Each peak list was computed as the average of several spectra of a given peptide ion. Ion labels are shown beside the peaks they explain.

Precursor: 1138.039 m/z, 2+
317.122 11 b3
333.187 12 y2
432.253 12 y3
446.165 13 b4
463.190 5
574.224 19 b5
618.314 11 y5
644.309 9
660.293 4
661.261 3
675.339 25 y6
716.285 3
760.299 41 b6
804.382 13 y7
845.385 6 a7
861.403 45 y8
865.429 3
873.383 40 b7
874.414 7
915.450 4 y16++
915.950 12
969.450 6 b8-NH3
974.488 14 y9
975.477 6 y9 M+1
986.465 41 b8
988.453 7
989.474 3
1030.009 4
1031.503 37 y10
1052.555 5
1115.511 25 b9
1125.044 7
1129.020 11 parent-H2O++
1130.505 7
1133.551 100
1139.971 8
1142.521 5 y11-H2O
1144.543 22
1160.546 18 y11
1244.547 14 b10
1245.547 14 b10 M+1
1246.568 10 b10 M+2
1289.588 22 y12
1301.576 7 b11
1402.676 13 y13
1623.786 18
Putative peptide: GC[+57.0215]VEQWLLEEGIGEGGEVWK, 99%
PTMs: carbamidomethylation on C2
Calculated monoisotopic mass: 2274.0627 Da
Backbone bonds with an ion: 15 of 19

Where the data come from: Species: Zea mays. Ion dissociation was performed by CID.